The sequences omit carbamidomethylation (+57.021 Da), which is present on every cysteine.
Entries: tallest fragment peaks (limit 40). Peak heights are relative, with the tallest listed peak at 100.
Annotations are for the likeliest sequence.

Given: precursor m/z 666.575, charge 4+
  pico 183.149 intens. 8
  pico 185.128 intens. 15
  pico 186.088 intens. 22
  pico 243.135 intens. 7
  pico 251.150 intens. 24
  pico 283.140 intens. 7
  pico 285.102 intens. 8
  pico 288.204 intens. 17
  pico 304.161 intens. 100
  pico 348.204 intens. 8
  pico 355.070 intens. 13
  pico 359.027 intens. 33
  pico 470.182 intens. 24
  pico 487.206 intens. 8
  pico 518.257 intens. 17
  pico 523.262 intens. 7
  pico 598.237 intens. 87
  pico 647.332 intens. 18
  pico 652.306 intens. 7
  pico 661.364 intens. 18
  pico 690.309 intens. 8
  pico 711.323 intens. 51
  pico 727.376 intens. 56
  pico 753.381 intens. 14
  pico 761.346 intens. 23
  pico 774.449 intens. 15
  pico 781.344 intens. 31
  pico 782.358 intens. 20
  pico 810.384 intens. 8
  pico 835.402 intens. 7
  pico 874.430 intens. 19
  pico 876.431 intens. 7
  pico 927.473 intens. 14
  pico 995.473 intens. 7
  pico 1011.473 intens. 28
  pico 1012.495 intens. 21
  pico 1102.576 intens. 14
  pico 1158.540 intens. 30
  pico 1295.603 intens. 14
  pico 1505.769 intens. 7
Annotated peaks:
int LA: 185.128
int GQ: 186.088
int IH: 251.150
b(2): 285.102
y(2): 304.161
int PIH: 348.204
b(4): 470.182
y(4): 518.257
b(5): 598.237
y(6): 690.309
b(6): 711.323
b(13) 2+: 753.381
y(7): 761.346
b(7): 810.384
y(8): 874.430
b(9): 995.473
y(9): 1011.473
b(10): 1158.540
y(11): 1295.603
y(13): 1505.769
Plausible peptides:
1. HM[Oxidation]GQQLVGQYPIHFHLAGDVDER: 99%
Modified residues: oxidation on M2; Chemical formula: C117H175N35O35S; Explained intensity: 61%; Bond coverage: 15 of 22; Precursor neutral mass: 2662.271 Da

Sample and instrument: The specimen is from Homo sapiens. Recorded for this sample: method: SILAC spike-in standard, Q Exactive LC-MS/MS. The enzyme used for digestion was trypsin. Tandem mass spectra were obtained by HCD.